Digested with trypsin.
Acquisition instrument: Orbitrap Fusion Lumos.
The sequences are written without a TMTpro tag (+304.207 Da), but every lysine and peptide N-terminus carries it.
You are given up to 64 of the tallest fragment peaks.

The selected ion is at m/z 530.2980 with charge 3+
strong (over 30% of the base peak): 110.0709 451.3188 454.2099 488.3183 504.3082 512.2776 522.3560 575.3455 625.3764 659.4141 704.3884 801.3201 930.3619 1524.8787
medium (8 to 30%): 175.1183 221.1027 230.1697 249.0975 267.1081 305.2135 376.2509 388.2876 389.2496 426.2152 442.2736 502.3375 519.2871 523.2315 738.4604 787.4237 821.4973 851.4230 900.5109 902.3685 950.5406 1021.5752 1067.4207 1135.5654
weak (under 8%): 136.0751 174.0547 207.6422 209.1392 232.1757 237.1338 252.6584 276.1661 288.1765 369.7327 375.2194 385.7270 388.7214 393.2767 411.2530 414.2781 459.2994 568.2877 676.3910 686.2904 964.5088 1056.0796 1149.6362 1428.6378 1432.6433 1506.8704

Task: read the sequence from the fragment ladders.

Precursor m/z 530.2980, charge 3+, neutral mass 1587.872 Da.

y fragments, read from the C-terminus, starting with one water and one proton (19.018):
y1 175.1183: +156.1005 = R
y2 276.1661: +101.0478 = T
y3 389.2496: +113.0835 = L/I
y4 488.3183: +99.0687 = V
y5 625.3764: +137.0581 = H
y6 738.4604: +113.0840 = L/I
Final y -> MH+: 850.42 = a stretch of undetermined residues

b series, read from the N-terminus, beginning at a proton (1.007):
b1 376.2509: +375.2436 = A with the terminal +304.21
b2 504.3082: +128.0573 = Q
b3 575.3455: +71.0373 = A
b4 704.3884: +129.0429 = E
b5 851.4230: +147.0346 = M(+15.99)
b6 964.5088: +113.0858 = L/I

The matched peptide is AQAEM(+15.99)LHVLTR, calculated mass 1587.873 Da. These steps cannot tell L from I.

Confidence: 0.99
Ions assigned: 110.07 imm. H, 175.12 y1, 276.17 y2, 305.21 cleaved tag, 369.73 y6++, 376.25 b1, 389.25 y3, 488.32 y4, 504.31 b2, 575.35 b3, 625.38 y5, 676.39 a4, 704.39 b4, 738.46 y6, 787.42 b5-CH4SO, 821.50 y7-CH4SO, 851.42 b5, 900.51 b6-CH4SO, 950.54 y8-CH4SO, 964.51 b6, 1021.58 y9-CH4SO, 1149.64 y10-CH4SO